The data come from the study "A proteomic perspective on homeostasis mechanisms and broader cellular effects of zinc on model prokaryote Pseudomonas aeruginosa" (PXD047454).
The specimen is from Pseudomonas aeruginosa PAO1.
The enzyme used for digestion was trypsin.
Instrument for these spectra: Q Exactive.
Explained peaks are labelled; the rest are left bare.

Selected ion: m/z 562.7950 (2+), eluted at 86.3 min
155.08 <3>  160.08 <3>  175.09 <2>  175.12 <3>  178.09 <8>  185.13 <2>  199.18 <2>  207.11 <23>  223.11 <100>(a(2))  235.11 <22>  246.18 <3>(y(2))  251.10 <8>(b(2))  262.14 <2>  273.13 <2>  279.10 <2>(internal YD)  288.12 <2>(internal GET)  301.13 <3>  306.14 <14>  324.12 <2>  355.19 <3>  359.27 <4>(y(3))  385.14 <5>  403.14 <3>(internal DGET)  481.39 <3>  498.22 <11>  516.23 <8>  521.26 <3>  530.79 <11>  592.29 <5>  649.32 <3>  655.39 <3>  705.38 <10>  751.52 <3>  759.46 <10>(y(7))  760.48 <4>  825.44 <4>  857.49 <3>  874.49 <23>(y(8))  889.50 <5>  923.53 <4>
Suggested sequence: SYDGETLIVK (confidence 90%)
PTMs: none
Calculated monoisotopic mass: 1123.5761 Da
Mass error: -0.6 ppm
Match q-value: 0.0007
Observed mass: 1123.575 Da
Order not fixed by the main ion series: S1-Y2, G4-L7, V9-K10
Apparently also in the isolation window: AYALLATSADK (2+, m/z 562.30): 235.11: b(2), 262.14: y(2), 306.14: b(3), 521.26: y(5), 592.29: y(6), 705.38: y(7), 889.50: y(9)